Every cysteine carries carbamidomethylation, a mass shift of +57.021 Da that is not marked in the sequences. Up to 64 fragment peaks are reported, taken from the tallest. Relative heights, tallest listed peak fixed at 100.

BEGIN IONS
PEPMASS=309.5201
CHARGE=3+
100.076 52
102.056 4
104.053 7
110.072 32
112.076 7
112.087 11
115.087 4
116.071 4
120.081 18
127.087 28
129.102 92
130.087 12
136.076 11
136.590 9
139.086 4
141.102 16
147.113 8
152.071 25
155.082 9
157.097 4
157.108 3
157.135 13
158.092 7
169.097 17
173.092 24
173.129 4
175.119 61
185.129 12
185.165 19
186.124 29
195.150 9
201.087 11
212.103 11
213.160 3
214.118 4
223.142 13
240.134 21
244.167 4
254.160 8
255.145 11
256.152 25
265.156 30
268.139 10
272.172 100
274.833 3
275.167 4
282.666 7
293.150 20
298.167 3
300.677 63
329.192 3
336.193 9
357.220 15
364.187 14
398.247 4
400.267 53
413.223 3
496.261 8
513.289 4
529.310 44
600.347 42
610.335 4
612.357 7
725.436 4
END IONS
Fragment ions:
y1 +R: 175.119
y2 +P: 272.172
y2++: 136.590
y3 +K: 400.267
y4 +E: 529.310
y4++: 265.156
y5 +A: 600.347
y5++: 300.677
y6++ +L: 357.220
b2 +NV: 214.118
y1-H2O: 157.108
y1-NH3: 158.092
y2-H2O: 254.160
y2-NH3: 255.145
y4-H2O++: 256.152
a2: 186.124
LA-CO internal: 157.135
AE-CO internal: 173.092
LA internal: 185.129
VL-CO internal: 185.165
AE internal: 201.087
VL internal: 213.160
immonium E: 102.056
immonium R-NH3: 112.087
Likeliest peptide: NVLAEKPR
Certainty: 99%
Mass error: +4.3 ppm | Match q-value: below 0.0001 | From protein: Histone chaperone asf-1 (asf-1, Q7S1X9) | Position in protein: 138-145 | Protein's organism: Neurospora crassa | Observed mass: 925.538 Da | Stretches of unproven order: N1-V2

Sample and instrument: The biological source of the sample is Neurospora crassa. Experimental condition: strain: FGSC 2489; genotype: wild type; medium: Vogel's salts, pre-grown on 2% sucrose; treatment: D-galacturonic acid + L-rhamnose; dose: 1 mM each; time: 2 minute. The protease here was trypsin. MS used: Q Exactive.